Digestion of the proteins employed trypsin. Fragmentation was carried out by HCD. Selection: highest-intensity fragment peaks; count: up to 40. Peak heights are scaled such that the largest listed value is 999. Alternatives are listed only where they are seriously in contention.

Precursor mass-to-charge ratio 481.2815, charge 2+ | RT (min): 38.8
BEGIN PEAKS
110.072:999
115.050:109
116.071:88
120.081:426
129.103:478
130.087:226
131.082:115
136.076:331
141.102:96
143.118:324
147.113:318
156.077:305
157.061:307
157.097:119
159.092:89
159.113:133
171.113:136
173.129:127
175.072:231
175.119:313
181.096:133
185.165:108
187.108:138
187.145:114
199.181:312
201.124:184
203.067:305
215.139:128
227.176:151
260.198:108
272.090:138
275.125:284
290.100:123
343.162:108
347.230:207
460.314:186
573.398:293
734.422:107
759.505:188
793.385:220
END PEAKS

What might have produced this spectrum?
SDSVILSLK
Chance of being right: 99%

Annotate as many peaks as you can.
129.103 [y(1)-H2O+], 147.113 [y(1)+], 203.067 [b(2)+], 573.398 [y(5)+], 175.072 [a(2)+], 130.087 [y(1)-NH3+], 347.230 [y(3)+], 759.505 [y(7)+], 460.314 [y(4)+], 272.090 [b(3)-H2O+], 290.100 [b(3)+], 260.198 [y(2)+]

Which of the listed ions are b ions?
b2 and b3.

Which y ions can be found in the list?
y1, y2, y3, y4, y5 and y7.

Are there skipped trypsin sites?
The peptide contains none.